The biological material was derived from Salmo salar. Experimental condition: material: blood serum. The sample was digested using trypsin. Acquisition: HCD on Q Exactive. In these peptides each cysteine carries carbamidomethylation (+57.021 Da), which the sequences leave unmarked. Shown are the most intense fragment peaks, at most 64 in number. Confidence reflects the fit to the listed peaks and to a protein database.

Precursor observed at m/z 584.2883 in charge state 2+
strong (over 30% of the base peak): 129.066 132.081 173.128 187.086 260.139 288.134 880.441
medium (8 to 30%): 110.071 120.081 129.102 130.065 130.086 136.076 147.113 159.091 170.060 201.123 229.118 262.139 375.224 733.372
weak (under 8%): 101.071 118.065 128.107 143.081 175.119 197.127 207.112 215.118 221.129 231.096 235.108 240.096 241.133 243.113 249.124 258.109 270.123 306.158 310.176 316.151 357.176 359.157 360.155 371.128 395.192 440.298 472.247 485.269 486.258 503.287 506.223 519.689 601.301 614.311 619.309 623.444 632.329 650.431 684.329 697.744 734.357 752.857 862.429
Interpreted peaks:
- 260.139: a(2)
- 880.441: y(7)
- 288.134: b(2)
- 120.081: imm F
- 733.372: y(6)
- 129.102: y(1)-H2O
- 159.091: imm W
- 201.123: internal-LD-CO
- 147.113: y(1)
- 130.086: y(1)-NH3
- 262.139: y(2)
- 375.224: y(3)
- 229.118: internal-LD
- 101.071: imm Q
- 359.157: internal-TEQ
- 632.329: y(5)
- 486.258: y(4)-NH3
- 249.124: internal-FT
- 240.096: internal-EQ-H2O
- 258.109: internal-EQ
- 503.287: y(4)
- 862.429: y(7)-H2O
- 506.223: internal-FTEQ
- 485.269: y(4)-H2O
- 231.096: internal-TE
- 614.311: y(5)-H2O
- 357.176: internal-QLD
- 221.129: internal-FT-CO
- 270.123: b(2)-H2O
Match: TWFTEQLDK
ID confidence: 0.99
Lower-ranked matches: none found
Modifications: none
Bonds covered: 7 of 8
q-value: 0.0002
Measured neutral mass: 1166.562 Da
Order not shown by the fragments: T1-W2